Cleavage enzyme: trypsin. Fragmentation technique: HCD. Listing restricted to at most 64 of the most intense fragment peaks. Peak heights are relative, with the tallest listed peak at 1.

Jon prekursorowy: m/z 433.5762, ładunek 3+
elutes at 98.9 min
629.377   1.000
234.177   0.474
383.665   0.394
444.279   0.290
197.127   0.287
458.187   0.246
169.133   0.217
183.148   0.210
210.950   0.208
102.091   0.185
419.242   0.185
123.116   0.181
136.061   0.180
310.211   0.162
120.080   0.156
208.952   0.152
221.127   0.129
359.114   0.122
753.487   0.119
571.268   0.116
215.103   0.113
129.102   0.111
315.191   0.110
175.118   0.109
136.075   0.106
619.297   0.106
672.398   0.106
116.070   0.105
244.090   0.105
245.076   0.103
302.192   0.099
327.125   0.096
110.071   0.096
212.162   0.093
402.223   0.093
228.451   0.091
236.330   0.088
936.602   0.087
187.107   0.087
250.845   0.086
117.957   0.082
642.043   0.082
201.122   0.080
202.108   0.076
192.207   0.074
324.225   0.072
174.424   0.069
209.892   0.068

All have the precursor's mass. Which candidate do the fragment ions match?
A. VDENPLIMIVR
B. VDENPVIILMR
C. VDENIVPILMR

Option C. Matched fragment ions of the b and y series: 3 for A, 4 for B and 7 for C.

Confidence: 0.99
Fragment annotation:
* 629.377 = y5
* 458.187 = b4
* 419.242 = y3
* 310.211 = IVP internal
* 571.268 = b5
* 215.103 = b2
* 315.191 = y5^2+
* 175.118 = y1
* 187.107 = a2
* 324.225 = PIL internal